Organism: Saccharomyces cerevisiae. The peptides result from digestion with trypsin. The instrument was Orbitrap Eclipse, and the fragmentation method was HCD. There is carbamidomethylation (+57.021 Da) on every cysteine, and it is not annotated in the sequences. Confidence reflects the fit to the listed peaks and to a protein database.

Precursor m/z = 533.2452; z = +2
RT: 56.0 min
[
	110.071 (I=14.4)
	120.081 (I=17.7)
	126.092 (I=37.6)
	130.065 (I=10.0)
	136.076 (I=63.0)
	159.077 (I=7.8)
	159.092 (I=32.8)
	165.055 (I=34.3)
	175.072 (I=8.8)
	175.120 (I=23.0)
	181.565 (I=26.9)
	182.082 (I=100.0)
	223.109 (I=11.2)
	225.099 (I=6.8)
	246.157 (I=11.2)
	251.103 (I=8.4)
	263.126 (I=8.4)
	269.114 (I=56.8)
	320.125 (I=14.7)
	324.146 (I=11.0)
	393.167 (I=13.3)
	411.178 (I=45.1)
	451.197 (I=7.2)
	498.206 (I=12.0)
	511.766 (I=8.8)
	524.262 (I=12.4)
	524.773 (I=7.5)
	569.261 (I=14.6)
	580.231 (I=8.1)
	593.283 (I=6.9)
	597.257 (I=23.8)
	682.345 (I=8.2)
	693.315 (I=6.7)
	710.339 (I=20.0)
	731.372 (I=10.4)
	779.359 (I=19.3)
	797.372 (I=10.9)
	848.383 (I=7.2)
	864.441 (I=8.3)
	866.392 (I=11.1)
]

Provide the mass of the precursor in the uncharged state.
Applying (m/z − 1.00728) × 2 yields 1064.476 Da.

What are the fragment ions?
182.082 is y1+ | 269.114 is y2+ | 411.178 is b3+ | 597.257 is b4+ | 710.339 is b5+ | 797.372 is b6+ | 251.103 is y2-H2O+ | 393.167 is b3-H2O+ | 779.359 is b6-H2O+ | 866.392 is b7-H2O+ | 569.261 is a4+ | 682.345 is a5+ | 175.072 is internal SS | 225.099 is internal SH | 324.146 is internal HW | 524.262 is internal SHWL | 110.071 is immonium H | 136.076 is immonium Y | 159.092 is immonium W

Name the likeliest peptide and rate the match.
1. WSHWLSSY 99%

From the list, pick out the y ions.
y1 and y2.

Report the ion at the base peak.
The ion at m/z 182.082 is y1+, corresponding to the last residue (Y), charge 1+.